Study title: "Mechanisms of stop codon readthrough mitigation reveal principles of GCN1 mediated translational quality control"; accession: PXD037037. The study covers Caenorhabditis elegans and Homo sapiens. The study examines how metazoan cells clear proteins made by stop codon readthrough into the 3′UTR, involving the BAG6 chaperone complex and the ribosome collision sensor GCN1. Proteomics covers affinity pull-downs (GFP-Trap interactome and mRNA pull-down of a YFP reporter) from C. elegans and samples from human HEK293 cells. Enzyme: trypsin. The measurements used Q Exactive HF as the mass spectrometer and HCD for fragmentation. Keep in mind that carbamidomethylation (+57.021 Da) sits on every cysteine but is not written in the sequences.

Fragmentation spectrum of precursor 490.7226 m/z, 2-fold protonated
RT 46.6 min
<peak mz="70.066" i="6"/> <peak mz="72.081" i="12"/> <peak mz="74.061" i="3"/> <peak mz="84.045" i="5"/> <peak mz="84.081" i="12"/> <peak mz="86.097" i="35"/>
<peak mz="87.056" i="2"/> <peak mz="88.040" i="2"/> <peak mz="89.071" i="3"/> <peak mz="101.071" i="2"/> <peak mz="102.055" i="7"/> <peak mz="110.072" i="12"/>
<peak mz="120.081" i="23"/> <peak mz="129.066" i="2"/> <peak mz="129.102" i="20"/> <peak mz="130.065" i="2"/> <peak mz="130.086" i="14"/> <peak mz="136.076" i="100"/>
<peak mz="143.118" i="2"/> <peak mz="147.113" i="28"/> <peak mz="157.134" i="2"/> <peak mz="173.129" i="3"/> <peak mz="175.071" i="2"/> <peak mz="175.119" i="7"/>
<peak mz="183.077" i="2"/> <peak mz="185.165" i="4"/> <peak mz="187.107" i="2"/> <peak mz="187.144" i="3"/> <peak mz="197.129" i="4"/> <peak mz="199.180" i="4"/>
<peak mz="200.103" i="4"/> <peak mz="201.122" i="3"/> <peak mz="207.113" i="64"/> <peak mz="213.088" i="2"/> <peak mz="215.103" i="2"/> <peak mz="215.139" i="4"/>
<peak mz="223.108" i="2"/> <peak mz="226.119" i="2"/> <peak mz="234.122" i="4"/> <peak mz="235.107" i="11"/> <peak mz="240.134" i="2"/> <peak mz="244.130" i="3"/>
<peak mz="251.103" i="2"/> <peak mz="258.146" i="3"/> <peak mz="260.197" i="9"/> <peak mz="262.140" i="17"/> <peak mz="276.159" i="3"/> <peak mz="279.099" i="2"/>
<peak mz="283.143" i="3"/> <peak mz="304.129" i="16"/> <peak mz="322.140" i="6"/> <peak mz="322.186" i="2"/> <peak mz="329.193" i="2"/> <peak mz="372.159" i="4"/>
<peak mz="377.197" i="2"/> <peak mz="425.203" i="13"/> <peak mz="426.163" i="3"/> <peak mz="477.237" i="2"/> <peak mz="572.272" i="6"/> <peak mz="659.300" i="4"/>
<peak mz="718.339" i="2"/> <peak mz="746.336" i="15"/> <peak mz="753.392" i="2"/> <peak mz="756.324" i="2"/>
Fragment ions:
* 147.113 = y1 +K
* 262.140 = y2 +D
* 425.203 = y3 +Y
* 572.272 = y4 +F
* 659.300 = y5 +S
* 746.336 = y6 +S
* 235.107 = b2 +AY
* 322.140 = b3 +S
* 129.102 = y1-H2O
* 130.086 = y1-NH3
* 244.130 = y2-H2O
* 304.129 = b3-H2O
* 207.113 = a2
* 175.071 = internal SS
* 223.108 = internal YS-CO
* 251.103 = internal YS
* 279.099 = internal YD
* 426.163 = internal FYD
* 84.081 = imm K-NH3
* 88.040 = imm D
* 120.081 = imm F
* 136.076 = imm Y
Rank 1: AYSSFYDK - confident
Modifications: none; Formula: C46H61N9O15; Calculated mass: 979.4287 Da; Precursor error: +2.0 ppm; Share of listed intensity explained: 67%; Cleavages seen: 6 of 7; Protein: ABC-type antigen peptide transporter (haf-2, O02086); Organism: Caenorhabditis elegans; Measured neutral mass: 979.431 Da; Order not fixed by the main ion series: A1-Y2